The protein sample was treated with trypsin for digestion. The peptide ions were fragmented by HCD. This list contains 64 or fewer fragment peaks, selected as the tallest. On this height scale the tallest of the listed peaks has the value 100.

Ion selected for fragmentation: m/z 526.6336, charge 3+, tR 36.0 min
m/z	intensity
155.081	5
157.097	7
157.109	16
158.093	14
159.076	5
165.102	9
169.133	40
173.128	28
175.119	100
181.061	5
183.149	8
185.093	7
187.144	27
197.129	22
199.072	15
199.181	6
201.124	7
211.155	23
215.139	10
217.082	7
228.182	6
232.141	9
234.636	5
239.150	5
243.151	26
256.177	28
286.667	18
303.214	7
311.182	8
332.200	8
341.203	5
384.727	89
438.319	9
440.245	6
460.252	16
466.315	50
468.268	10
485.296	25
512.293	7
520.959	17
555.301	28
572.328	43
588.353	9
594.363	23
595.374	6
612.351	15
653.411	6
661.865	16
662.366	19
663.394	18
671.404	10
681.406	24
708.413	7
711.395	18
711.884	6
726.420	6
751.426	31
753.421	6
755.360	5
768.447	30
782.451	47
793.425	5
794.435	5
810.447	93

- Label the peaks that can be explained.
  [(175.119, "y1 +R"), (485.296, "y4 +PGR"), (243.151, "y4^2"), (572.328, "y5 +S"), (286.667, "y5^2"), (768.447, "y7 +PV"), (384.727, "y7^2"), (661.865, "y12^2"), (711.395, "y13^2 +V"), (256.177, "b2 +RV"), (466.315, "b4 +PL"), (681.406, "b6 +QS"), (341.203, "b6^2"), (810.447, "b7 +E"), (157.109, "y1-H2O"), (158.093, "y1-NH3"), (468.268, "y4-NH3"), (234.636, "y4-NH3^2"), (555.301, "y5-NH3"), (751.426, "y7-NH3"), (440.245, "y8-H2O^2"), (239.150, "b2-NH3"), (663.394, "b6-H2O"), (332.200, "b6-H2O^2"), (793.425, "b7-NH3"), (228.182, "a2"), (438.319, "a4"), (653.411, "a6"), (782.451, "a7"), (520.959, "precursor-NH3^3"), (155.081, "int(PG)"), (157.097, "int(SP-CO)"), (169.133, "int(VP-CO)"), (185.093, "int(SP)"), (197.129, "int(VP)"), (199.072, "int(SE-H2O)"), (217.082, "int(SE)"), (311.182, "int(PGR)"), (662.366, "y12^2 13C"), (794.435, "b7-NH3 13C")]

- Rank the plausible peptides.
  - RVPLQSEPVSPGRR [firm]

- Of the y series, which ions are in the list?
  y1, y4, y5, y7, y12 and y13.

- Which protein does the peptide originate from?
  UBX domain-containing protein 11 (UBXN11, A0A9L0RDH4), residues 13 to 26.

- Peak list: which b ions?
  b2, b4, b6 and b7.

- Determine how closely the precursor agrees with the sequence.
  Taking 526.6339 as the calculated m/z, the error equals -0.5 ppm.